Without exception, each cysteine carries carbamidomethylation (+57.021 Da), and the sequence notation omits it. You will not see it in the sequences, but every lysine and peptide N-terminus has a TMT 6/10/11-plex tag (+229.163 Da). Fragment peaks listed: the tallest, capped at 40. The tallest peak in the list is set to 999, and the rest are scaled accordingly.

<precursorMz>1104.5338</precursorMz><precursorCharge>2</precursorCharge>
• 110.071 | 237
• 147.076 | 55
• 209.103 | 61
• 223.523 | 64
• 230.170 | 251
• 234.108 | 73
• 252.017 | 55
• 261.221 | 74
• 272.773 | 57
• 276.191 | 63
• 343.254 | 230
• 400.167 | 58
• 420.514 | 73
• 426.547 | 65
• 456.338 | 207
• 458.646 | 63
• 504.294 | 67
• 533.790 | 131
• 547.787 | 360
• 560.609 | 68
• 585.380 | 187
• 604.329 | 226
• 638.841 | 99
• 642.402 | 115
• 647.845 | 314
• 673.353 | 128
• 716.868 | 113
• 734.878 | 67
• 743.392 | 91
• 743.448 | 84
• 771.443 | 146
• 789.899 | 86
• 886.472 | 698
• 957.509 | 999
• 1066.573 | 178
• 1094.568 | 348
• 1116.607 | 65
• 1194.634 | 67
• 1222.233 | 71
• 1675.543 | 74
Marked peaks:
147.076 y1 +Q
234.108 y2 +S
343.254 b1 +L
456.338 b2 +L
585.380 b3 +E
642.402 b4 +G
771.443 b5 +E
886.472 b6 +D
957.509 b7 +A
1094.568 b8 +H
604.329 b9^2+ +L
647.845 b10^2+ +S
734.878 b12^2+ +SS
638.841 b10-H2O^2+
789.899 b13-H2O^2+
743.448 a5
1066.573 a8
209.103 int. AH
110.071 imm H
230.170 tag ion
Interpretation: LLEGEDAHLSSSQFSSGSQ - very strong
Formula: C90[13C]4H147N24[15N]O36; Error: -0.7 ppm; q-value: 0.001; Specificity: one end was not made by the enzyme

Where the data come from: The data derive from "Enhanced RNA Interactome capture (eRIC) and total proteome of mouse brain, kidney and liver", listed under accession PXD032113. The biological material was derived from Mus musculus. Sample details: strain: C57BL/6J; genotype: wild type. The proteins underwent trypsin digestion. Recorded on Orbitrap Fusion Lumos.